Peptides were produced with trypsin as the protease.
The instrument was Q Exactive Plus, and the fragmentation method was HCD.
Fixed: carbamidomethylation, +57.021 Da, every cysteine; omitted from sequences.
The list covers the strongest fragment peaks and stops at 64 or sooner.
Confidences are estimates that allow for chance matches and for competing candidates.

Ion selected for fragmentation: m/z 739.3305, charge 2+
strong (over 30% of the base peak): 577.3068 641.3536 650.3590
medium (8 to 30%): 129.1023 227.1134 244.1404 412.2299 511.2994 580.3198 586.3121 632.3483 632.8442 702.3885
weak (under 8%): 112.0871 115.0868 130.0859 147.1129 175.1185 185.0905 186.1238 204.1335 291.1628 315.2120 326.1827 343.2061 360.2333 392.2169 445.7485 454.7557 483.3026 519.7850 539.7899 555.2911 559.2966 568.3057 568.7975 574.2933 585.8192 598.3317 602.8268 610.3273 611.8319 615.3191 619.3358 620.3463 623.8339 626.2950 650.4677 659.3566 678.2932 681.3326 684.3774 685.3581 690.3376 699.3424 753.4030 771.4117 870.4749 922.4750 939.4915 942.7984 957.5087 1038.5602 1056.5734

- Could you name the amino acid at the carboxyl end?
  K (lysine).

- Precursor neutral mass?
  Computed: 1476.646 Da. Method: (m/z − 1.00728) × 2.

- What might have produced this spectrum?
  SRVS[Phospho]VS[Phospho]PGRTSGK (90%)

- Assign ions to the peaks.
    112.0871 immonium R-NH3
  129.1023 y1-H2O
  130.0859 y1-NH3
  147.1129 y1
  186.1238 y2-H2O
  204.1335 y2
  227.1134 b2-NH3
  244.1404 b2
  291.1628 y3
  315.2120 a3
  326.1827 b3-NH3
  343.2061 b3
  392.2169 y4
  412.2299 b4-H3PO4
  511.2994 b5-H3PO4
  678.2932 b6-H3PO4
  684.3774 y7-H2O
  685.3581 y7-NH3
  690.3376 parent-H3PO4 2+
  702.3885 y7
  771.4117 y8-H3PO4
  870.4749 y9-H3PO4